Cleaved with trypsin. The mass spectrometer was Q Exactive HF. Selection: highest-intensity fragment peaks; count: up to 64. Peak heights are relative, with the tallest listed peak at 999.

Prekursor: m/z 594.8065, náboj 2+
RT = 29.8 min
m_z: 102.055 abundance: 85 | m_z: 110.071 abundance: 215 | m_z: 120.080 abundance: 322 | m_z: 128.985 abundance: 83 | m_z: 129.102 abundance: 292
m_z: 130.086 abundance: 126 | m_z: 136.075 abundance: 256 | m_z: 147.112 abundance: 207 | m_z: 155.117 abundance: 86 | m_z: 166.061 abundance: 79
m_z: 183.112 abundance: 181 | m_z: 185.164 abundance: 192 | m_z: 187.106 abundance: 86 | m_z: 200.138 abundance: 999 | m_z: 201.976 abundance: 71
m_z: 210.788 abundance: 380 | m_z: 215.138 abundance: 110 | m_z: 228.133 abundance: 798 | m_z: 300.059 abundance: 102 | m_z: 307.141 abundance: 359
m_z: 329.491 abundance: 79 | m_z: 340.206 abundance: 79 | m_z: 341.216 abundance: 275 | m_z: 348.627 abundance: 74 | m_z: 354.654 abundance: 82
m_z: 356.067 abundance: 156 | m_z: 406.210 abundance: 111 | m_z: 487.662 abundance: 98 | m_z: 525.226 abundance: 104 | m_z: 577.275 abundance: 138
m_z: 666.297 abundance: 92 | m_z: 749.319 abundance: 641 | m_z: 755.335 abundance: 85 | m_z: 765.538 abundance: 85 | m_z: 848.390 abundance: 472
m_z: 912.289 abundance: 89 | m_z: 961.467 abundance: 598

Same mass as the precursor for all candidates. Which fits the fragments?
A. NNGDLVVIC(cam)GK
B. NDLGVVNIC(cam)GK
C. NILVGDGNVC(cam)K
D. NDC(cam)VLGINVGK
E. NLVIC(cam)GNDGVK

The answer is C, NILVGDGNVC(cam)K. Matches among the b and y ions: 1 for A, 1 for B, 9 for C, 1 for D and 4 for E.

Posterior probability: 0.99
Annotation: 147.112 y1, 307.141 y2, 406.210 y3, 577.275 y5, 749.319 y7, 848.390 y8, 961.467 y9, 228.133 b2, 341.216 b3, 129.102 y1-H2O, 130.086 y1-NH3, 200.138 a2